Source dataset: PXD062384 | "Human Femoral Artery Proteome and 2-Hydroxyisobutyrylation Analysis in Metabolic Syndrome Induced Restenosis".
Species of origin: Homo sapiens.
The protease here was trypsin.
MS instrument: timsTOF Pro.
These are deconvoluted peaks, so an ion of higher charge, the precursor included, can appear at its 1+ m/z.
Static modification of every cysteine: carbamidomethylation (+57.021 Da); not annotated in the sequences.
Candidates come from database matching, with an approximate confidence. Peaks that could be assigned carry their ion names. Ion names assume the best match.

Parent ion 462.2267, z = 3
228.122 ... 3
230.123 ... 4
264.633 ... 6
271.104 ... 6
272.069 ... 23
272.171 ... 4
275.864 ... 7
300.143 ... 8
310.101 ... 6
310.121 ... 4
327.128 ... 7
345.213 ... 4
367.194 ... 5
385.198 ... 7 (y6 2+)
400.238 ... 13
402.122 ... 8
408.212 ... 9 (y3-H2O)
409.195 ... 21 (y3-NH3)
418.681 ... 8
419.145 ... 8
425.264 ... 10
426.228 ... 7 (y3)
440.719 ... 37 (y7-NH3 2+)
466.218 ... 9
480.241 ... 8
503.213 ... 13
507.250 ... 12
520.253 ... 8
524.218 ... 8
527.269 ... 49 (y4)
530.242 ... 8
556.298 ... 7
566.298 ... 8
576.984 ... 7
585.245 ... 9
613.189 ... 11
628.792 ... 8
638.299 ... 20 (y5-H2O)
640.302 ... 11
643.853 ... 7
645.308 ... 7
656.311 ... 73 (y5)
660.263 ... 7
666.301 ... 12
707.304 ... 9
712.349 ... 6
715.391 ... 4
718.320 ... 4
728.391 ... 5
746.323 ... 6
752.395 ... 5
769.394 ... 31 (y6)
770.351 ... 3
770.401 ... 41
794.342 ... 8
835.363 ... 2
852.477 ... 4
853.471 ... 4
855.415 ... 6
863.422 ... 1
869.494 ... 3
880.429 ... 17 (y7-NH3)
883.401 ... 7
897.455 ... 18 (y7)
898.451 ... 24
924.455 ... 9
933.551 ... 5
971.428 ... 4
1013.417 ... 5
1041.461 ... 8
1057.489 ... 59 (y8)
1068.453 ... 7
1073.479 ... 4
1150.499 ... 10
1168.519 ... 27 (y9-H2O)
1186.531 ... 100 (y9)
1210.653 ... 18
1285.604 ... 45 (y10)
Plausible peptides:
1. VVECQLETHNR, 99%
Chemical formula: C56H93N19O20S; Precursor mass error: +1.3 ppm; Matched intensity: 51%; Bonds covered: 8 of 10; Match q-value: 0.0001; From protein: Serine/threonine-protein kinase WNK1 (WNK1, Q9H4A3); Protein's organism: Homo sapiens; Observed mass: 1383.658 Da